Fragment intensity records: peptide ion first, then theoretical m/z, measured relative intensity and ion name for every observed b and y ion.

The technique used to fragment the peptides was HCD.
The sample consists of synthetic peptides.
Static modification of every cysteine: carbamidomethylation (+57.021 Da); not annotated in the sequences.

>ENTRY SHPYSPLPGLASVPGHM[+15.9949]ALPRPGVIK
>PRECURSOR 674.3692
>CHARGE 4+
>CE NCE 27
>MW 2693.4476
mass	rel_int	label
694.895	999	y(13) 2+
782.383	340	b(7)
638.365	310	y(19) 3+
225.098	210	b(2)
787.945	200	y(15) 2+
823.464	170	y(16) 2+
824.126	130	y(24) 3+
957.043	130	y(19) 2+
463.599	120	y(13) 3+
525.274	120	b(10) 2+
936.457	90	b(9)
572.246	80	b(5)
560.793	70	b(11) 2+
335.153	60	b(6) 2+
744.429	60	y(14) 2+
908.517	60	y(18) 2+
468.732	50	b(9) 2+
766.493	40	y(7)
604.309	30	b(12) 2+
617.858	30	y(11) 2+
1062.112	30	y(21) 2+
549.312	20	y(16) 3+
646.369	20	y(12) 2+
737.421	20	y(22) 3+
880.006	20	y(17) 2+
1049.542	20	b(10)
1105.628	20	y(22) 2+
1207.611	20	b(12)
391.695	10	b(7) 2+
440.222	10	b(8) 2+
485.214	10	b(4)
496.622	10	y(14) 3+
669.299	10	b(6)
1120.579	10	b(11)
1306.679	10	b(13)
1388.783	10	y(13)

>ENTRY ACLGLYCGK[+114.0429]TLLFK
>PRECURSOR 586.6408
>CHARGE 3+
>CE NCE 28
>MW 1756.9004
mass	rel_int	label
763.924	999	y(12) 2+
707.382	759	y(11) 2+
232.075	739	b(2)
622.329	460	y(9) 2+
920.556	260	y(7)
1080.587	240	y(8)
294.181	230	y(2)
540.797	200	y(8) 2+
678.871	170	y(10) 2+
621.397	160	y(5)
407.265	130	y(3)
147.113	120	y(1)
1243.650	110	y(9)
843.939	100	y(13) 2+
345.159	80	b(3)
520.349	60	y(4)
515.265	50	b(5)
402.181	40	b(4)
863.535	40	y(6)
460.782	30	y(7) 2+
432.271	20	y(6) 2+
678.328	20	b(6)
1413.756	10	y(11)

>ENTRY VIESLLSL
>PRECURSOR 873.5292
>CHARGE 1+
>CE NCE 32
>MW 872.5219
mass	rel_int	label
429.234	999	b(4)
213.160	943	b(2)
542.318	597	b(5)
342.202	402	b(3)
219.134	111	y(2)
742.435	111	b(7)
332.218	97	y(3)
655.403	83	b(6)

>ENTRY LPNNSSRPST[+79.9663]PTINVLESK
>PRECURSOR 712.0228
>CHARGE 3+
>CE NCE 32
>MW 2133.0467
mass	rel_int	label
962.462	999	y(17) 2+
234.145	883	y(2)
1000.567	782	y(9)
500.787	652	y(9) 2+
780.364	463	b(14) 2+
905.441	463	y(16) 2+
903.515	405	y(8)
689.383	362	y(6)
363.187	333	y(3)
802.467	333	y(7)
1010.989	333	y(18) 2+
953.480	319	b(9)
476.271	275	y(4)
211.144	246	b(2)
147.113	188	y(1)
575.340	159	y(5)
439.230	130	b(4)

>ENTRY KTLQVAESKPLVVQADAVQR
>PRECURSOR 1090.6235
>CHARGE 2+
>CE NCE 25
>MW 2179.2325
mass	rel_int	label
1195.679	999	y(11)
985.568	749	b(9)
1082.620	500	b(10)
473.283	250	y(4)
1410.806	250	y(13)

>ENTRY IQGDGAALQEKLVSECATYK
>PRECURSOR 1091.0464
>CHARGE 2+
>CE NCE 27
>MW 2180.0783
mass	rel_int	label
884.451	999	y(16) 2+
970.475	874	y(18) 2+
858.366	624	y(7)
1323.727	500	b(13)
310.176	375	y(2)
1070.519	375	y(9)
1198.614	375	y(10)
1455.715	375	y(12)
1568.799	375	y(13)
242.150	250	b(2)
957.435	250	y(8)
1224.658	250	b(12)
1327.656	250	y(11)
1639.836	250	y(14)
411.224	125	y(3)
414.198	125	b(4)
613.294	125	b(7)
642.292	125	y(5)
726.378	125	b(8)
1034.504	125	y(19) 2+

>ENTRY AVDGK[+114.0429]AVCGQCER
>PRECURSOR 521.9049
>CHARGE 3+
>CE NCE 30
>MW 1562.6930
mass	rel_int	label
809.303	999	y(6)
649.272	679	y(5)
979.408	579	y(8)
171.113	490	b(2)
908.371	480	y(7)
697.301	440	y(11) 2+
585.299	290	b(5)
464.192	220	y(3)
639.788	170	y(10) 2+
611.277	150	y(9) 2+
405.155	130	y(6) 2+
175.119	110	y(1)
592.251	90	y(4)
656.336	80	b(6)
304.162	70	y(2)
286.140	60	b(3)
755.405	50	b(7)
746.835	40	y(12) 2+
454.689	20	y(7) 2+
490.208	10	y(8) 2+

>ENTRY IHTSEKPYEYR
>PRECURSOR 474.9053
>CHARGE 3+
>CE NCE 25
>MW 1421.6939
mass	rel_int	label
586.783	999	y(9) 2+
251.150	320	b(2)
364.174	290	y(5) 2+
727.341	280	y(5)
655.312	120	y(10) 2+
536.259	110	y(8) 2+
338.182	80	y(2)
630.288	80	y(4)
428.222	50	y(6) 2+
467.225	50	y(3)
568.273	50	b(5)
352.198	40	b(3)
696.367	30	b(6)
175.119	20	y(1)
492.743	20	y(7) 2+
543.267	20	b(9) 2+
855.436	20	y(6)
397.214	10	b(7) 2+

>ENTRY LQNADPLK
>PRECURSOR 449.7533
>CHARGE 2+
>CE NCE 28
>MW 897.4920
mass	rel_int	label
657.357	999	y(6)
357.250	599	y(3)
242.150	350	b(2)
785.415	220	y(7)
147.113	90	y(1)
543.314	90	y(5)
472.277	80	y(4)
393.211	60	y(7) 2+
356.193	40	b(3)
542.257	40	b(5)
260.197	20	y(2)

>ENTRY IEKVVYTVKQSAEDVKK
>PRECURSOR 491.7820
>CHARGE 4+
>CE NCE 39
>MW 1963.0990
mass	rel_int	label
275.208	999	y(2)
147.113	697	y(1)
374.276	651	y(3)
470.297	546	b(4)
776.415	534	y(7)
489.303	453	y(4)
243.134	372	b(2)
516.788	372	y(9) 2+
618.346	349	y(5)
904.473	349	y(8)
689.383	279	y(6)
187.642	244	y(3) 2+
1032.568	244	y(9)
569.366	209	b(5)
698.378	209	y(12) 2+
371.229	197	b(3)
616.846	128	y(11) 2+
566.322	105	y(10) 2+
747.912	93	y(13) 2+
797.446	81	y(14) 2+
245.155	58	y(4) 2+
417.242	58	b(7) 2+
732.429	58	b(6)
833.477	58	b(7)
1131.637	46	y(10)
1232.684	46	y(11)
932.545	35	b(8)
345.195	23	y(6) 2+

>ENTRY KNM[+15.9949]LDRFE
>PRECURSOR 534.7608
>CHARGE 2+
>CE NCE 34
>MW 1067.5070
mass	rel_int	label
503.265	999	b(4)
148.060	881	y(1)
940.419	793	y(7)
451.230	676	y(3)
566.257	558	y(4)
679.341	558	y(5)
826.376	352	y(6)
243.145	235	b(2)
387.700	235	b(6) 2+
295.129	176	y(2)
461.234	176	b(7) 2+
390.181	59	b(3)
618.292	59	b(5)

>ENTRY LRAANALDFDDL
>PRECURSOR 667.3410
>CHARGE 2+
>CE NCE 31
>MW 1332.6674
mass	rel_int	label
825.458	999	b(8)
710.431	709	b(7)
247.129	500	y(2)
597.347	440	b(6)
1087.553	310	b(10)
1202.580	240	b(11)
132.102	220	y(1)
972.526	170	b(9)
526.310	160	b(5)
413.233	130	b(8) 2+
362.156	100	y(3)
412.267	80	b(4)
270.192	60	b(2)
299.177	60	b(6) 2+
509.224	60	y(4)
355.719	40	b(7) 2+
601.794	30	b(11) 2+
341.230	20	b(3)
486.767	20	b(9) 2+
544.280	20	b(10) 2+
624.251	20	y(5)
737.335	10	y(6)